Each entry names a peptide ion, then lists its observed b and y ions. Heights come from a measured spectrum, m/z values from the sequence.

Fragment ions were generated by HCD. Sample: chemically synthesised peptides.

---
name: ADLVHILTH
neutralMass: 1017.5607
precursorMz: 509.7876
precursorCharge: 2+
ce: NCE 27
mz: [156.0768,187.0713,242.1499,257.1244,300.1554,310.6794,360.2136,370.2085,399.2238,416.7556,474.2691,483.2926,536.2827,620.3515,649.3668,719.4199,762.4509,832.5040,863.4985]
intensity: [100.0,5.0,3.0,9.0,33.0,13.0,13.0,12.0,6.0,31.0,9.0,15.0,8.0,45.0,7.0,17.0,9.0,5.0,13.0]
assignment: ["y(1)+","b(2)+","y(4)++","y(2)+","b(3)+","y(5)++","y(6)++","y(3)+","b(4)+","y(7)++","y(8)++","y(4)+","b(5)+","y(5)+","b(6)+","y(6)+","b(7)+","y(7)+","b(8)+"]

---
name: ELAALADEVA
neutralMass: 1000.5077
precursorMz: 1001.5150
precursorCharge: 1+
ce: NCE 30
mz: [243.1339,314.1711,385.2082,498.2922,569.3293,684.3563,813.3989]
intensity: [25.0,67.0,100.0,46.0,18.0,25.0,16.0]
assignment: ["b(2)+","b(3)+","b(4)+","b(5)+","b(6)+","b(7)+","b(8)+"]

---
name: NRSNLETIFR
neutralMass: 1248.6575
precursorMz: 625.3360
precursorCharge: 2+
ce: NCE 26
mz: [175.1190,271.1513,322.1874,408.2039,464.7460,536.3191,585.3104,665.3617,714.3529,778.4457,815.4006,892.4887,928.4847,979.5208,1075.5531]
intensity: [100.0,35.0,8.0,7.0,6.0,70.0,8.0,11.0,81.0,9.0,30.0,10.0,47.0,64.0,67.0]
assignment: ["y(1)+","b(2)+","y(2)+","b(7)++","b(8)++","y(4)+","b(5)+","y(5)+","b(6)+","y(6)+","b(7)+","y(7)+","b(8)+","y(8)+","b(9)+"]

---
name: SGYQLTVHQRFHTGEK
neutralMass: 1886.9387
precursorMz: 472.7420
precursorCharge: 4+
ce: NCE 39
mz: [145.0608,147.1128,276.1554,308.1241,333.1768,380.5284,434.2245,447.2337,501.7594,549.2667,570.2889,571.2834,581.2850,619.8231,670.3469,726.8890,790.9182,874.4530,1002.5115,1139.5704]
intensity: [61.0,82.0,13.0,9.0,40.0,10.0,58.0,6.0,21.0,5.0,100.0,35.0,10.0,26.0,57.0,28.0,9.0,26.0,30.0,19.0]
assignment: ["b(2)+","y(1)+","y(2)+","b(3)+","y(3)+","y(9)+++","y(4)+","y(11)+++","y(8)++","b(5)+","y(9)++","y(5)+","b(15)+++","y(10)++","y(11)++","y(12)++","y(13)++","y(7)+","y(8)+","y(9)+"]

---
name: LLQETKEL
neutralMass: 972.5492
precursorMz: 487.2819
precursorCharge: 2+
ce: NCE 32
mz: [132.1019,227.1754,245.6472,261.1445,355.2340,374.1978,389.2395,421.7346,430.7398,484.2766,490.2871,585.3243,619.3297,747.3883,842.4618,860.4724]
intensity: [39.0,88.1,1.7,6.8,16.9,18.6,81.3,3.4,10.2,3.4,91.5,3.4,69.5,100.0,20.3,49.1]
assignment: ["y(1)+","b(2)+","y(4)++","y(2)+","b(3)+","y(6)++","y(3)+","b(7)++","y(7)++","b(4)+","y(4)+","b(5)+","y(5)+","y(6)+","b(7)+","y(7)+"]

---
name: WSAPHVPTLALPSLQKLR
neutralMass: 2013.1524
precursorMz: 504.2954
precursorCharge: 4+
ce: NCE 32
mz: [175.1190,274.1186,288.2030,290.1373,329.2239,339.6715,372.7400,416.2980,421.2664,438.7218,446.2819,477.8084,479.3047,513.3269,524.9910,544.3566,557.3419,569.8690,579.2674,581.0209,610.0316,620.3928,657.4406,668.9192,678.3358,718.4534,744.4727,835.5092,841.5254,954.6095,1025.6466,1060.5575,1138.7307,1239.7783]
intensity: [9.0,3.0,4.0,14.0,3.0,3.0,3.0,8.0,63.0,1.0,42.0,13.0,1.0,10.0,2.0,15.0,8.0,17.0,16.0,1.0,6.0,13.0,8.0,45.0,5.0,4.0,13.0,1.0,100.0,9.0,9.0,2.0,4.0,1.0]
assignment: ["y(1)+","b(2)+","y(2)+","b(5)++","y(5)++","b(6)++","y(6)++","y(3)+","y(7)++","b(8)++","y(12)+++","y(8)++","y(13)+++","y(9)++","y(14)+++","y(4)+","y(15)+++","y(10)++","b(5)+","y(16)+++","y(17)+++","y(11)++","y(5)+","y(12)++","b(6)+","y(13)++","y(6)+","y(15)++","y(7)+","y(8)+","y(9)+","b(10)+","y(10)+","y(11)+"]

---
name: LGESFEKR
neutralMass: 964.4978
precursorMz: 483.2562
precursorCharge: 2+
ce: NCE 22
mz: [171.1128,175.1190,300.1554,303.2139,333.6821,398.2034,426.7141,432.2565,579.3250,663.2985,666.3569,795.3995,852.4210]
intensity: [20.0,14.0,25.0,45.0,13.0,41.0,100.0,10.0,23.0,19.0,61.0,24.0,54.0]
assignment: ["b(2)+","y(1)+","b(3)+","y(2)+","y(5)++","y(6)++","y(7)++","y(3)+","y(4)+","b(6)+","y(5)+","y(6)+","y(7)+"]